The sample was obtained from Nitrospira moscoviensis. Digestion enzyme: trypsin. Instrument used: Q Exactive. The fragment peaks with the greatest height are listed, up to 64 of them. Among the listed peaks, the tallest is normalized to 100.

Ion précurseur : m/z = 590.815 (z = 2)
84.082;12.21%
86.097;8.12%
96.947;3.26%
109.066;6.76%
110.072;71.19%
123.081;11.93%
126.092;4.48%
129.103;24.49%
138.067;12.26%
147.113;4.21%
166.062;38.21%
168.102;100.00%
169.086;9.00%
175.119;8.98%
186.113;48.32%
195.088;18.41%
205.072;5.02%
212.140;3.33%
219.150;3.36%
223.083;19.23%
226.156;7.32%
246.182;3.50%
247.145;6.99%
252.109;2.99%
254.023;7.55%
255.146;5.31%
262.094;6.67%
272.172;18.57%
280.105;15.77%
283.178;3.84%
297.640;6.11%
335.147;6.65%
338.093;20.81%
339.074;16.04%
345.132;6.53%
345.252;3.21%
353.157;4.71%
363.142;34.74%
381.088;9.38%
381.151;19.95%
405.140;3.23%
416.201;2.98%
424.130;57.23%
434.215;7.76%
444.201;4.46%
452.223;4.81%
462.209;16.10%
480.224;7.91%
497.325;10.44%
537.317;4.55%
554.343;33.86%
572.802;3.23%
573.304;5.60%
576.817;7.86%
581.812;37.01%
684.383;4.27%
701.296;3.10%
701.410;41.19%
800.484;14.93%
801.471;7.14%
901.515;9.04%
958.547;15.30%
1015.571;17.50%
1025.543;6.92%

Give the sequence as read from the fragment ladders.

The neutral mass is 1179.615 Da for the 2+ precursor at m/z 590.815.

Reading from the C-terminal end, the y series starts at water plus a proton (19.018):
y1 175.119: +156.101 = R
y2 272.172: +97.053 = P
y4 497.325: +225.153 = perhaps K + P (order unknown)
y5 554.343: +57.018 = G
y6 701.410: +147.067 = F
y7 800.484: +99.074 = V
y9 958.547: +158.063 = perhaps A + S, or G + T (order unknown)
y10 1015.571: +57.024 = G
Gap from the last y ion to MH+: 165.05 = H with the terminal +27.99

b fragments, read from the N-terminus, starting with one proton (1.007):
b1 166.062: +165.055 = H with the terminal +27.99
b2 223.083: +57.021 = G
b3 280.105: +57.022 = G
b4 381.151: +101.046 = T
b5 480.224: +99.073 = V

Result: [+27.9949]-HGGTVFG(225.153 Da)PR, incomplete where a mass is shown.

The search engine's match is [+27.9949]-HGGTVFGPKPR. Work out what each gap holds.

PK weighs 225.148, for the gap of 225.153.
The whole peptide comes to 1179.615 Da, against 1179.615 measured.

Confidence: 0.90
Peak labels:
  110.072 imm H
  701.410 y6
  166.062 b1
  581.812 prec-18^2+
  363.142 b4-18
  554.343 y5
  381.151 b4
  223.083 b2
  272.172 y2
  195.088 a2
  1015.571 y10
  462.209 b5-18
  280.105 b3
  958.547 y9
  800.484 y7
  138.067 a1
  84.082 imm K-17
  497.325 y4
  175.119 y1
  480.224 b5
  226.156 int PK
  247.145 int VF
  262.094 b3-18
  255.146 y2-17
  205.072 b2-18
  452.223 a5
  353.157 a4
  537.317 y5-17
  684.383 y6-17
  283.178 int GPK
  219.150 int VF-28
  252.109 a3